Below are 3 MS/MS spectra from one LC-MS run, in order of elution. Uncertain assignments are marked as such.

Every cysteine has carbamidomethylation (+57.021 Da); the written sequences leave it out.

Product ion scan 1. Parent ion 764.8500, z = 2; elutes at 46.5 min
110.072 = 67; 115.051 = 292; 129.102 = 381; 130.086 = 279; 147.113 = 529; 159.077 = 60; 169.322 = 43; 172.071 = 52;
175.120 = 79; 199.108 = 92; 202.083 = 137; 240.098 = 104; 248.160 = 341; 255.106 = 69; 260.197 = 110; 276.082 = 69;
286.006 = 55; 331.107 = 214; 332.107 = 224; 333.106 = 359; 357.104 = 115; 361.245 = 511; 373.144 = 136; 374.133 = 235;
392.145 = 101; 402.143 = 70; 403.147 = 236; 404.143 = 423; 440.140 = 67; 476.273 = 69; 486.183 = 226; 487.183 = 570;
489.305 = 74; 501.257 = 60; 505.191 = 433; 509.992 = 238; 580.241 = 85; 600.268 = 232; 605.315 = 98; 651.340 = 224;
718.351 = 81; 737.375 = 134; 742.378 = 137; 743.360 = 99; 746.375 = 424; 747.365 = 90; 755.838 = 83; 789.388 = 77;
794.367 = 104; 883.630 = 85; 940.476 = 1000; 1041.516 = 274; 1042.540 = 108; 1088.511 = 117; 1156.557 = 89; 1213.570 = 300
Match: [Carbamyl]-ASNGDTPTHEDLTK
Conf.: very strong, 99%
Theoretical neutral mass: 1527.6801 Da | Matched intensity: 46% | Observed mass: 1527.685 Da
Peak labels:
110.072: immonium H
115.051: b1
129.102: y1-H2O
130.086: y1-NH3
147.113: y1
202.083: b2
248.160: y2
361.245: y3
373.144: b4
374.133: SNGD internal
476.273: y4
580.241: PTHED internal
605.315: y5
742.378: y6
755.838: precursor-H2O 2+
940.476: y8
1041.516: y9
1156.557: y10
1213.570: y11

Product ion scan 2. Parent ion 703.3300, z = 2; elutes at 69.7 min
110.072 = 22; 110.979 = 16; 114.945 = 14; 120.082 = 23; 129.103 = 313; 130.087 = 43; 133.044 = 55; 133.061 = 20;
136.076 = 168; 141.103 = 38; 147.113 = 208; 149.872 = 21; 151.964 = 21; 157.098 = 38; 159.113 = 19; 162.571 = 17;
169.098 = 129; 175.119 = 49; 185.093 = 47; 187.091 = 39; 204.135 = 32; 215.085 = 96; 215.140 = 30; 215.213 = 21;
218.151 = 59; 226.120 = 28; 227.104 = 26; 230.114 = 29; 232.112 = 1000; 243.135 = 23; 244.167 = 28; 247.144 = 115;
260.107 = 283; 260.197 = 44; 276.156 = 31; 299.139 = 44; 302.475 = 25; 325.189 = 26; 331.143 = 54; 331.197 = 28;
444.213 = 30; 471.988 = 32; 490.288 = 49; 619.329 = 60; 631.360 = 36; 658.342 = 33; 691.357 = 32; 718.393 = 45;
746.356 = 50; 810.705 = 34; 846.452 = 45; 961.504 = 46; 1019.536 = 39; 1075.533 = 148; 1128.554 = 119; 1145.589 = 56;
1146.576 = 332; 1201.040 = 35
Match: CVANN[Deamidated]QVETLEK
Conf.: weak, 45%
Other candidates: CVAN[Deamidated]NQVETLEK - weak, 40%
Observed mass: 1404.645 Da
Peak labels for the leading candidate:
129.103: y1-H2O
130.087: y1-NH3
133.044: a1
147.113: y1
215.140: TL internal
232.112: a2
243.135: LE internal
260.107: b2
276.156: y2
331.143: b3
490.288: y4
619.329: y5
718.393: y6
846.452: y7
1075.533: y9
1128.554: y10-H2O
1146.576: y10

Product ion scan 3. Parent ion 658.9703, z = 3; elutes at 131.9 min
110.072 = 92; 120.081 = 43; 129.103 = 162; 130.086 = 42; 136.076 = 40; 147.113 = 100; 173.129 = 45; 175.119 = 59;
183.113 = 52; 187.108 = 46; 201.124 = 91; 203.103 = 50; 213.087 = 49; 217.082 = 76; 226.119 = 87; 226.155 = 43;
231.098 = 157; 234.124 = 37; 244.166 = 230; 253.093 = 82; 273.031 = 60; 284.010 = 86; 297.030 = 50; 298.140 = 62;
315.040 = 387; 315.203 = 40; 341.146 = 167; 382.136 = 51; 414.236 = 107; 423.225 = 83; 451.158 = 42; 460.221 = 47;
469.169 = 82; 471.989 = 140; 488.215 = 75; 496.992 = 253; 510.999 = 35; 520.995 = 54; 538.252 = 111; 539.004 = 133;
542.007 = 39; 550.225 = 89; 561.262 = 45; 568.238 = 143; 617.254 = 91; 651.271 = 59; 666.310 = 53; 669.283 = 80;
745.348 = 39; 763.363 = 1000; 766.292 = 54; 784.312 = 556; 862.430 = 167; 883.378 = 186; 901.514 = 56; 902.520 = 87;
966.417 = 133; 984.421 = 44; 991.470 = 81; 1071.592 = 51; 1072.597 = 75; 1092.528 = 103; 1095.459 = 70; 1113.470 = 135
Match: HDESVTDVTEVPQDFEK
Conf.: very strong, 99%
Theoretical neutral mass: 1973.8854 Da | Matched intensity: 68% | Observed mass: 1973.889 Da
Peak labels:
110.072: immonium H
120.081: immonium F
129.103: y1-H2O
130.086: y1-NH3
147.113: y1
173.129: VT-CO internal
183.113: VT-H2O internal
187.108: SV internal
201.124: VT internal
203.103: TE-CO internal
213.087: TE-H2O internal
217.082: ES internal
226.119: PQ internal
231.098: TE internal
253.093: b2
341.146: PQD internal
382.136: b3
423.225: y3
451.158: b4-H2O
469.169: b4
488.215: PQDF internal
538.252: y4
550.225: b5-H2O
568.238: b5
617.254: PQDFE internal
651.271: b6-H2O
666.310: y5
669.283: b6
745.348: y6-H2O
763.363: y6
784.312: b7
862.430: y7
883.378: b8
966.417: b9-H2O
984.421: b9
991.470: y8
1092.528: y9
1095.459: b10-H2O
1113.470: b10

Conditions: The sample material stems from Homo sapiens. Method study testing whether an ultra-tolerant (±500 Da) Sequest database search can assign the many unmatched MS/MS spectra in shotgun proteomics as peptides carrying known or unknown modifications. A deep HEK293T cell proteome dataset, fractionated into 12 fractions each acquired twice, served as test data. Sample conditions: strain: HEK293T; material: cells; method: Q Exactive, data-dependent MS/MS. The peptides result from digestion with trypsin. How were the ions fragmented? By HCD.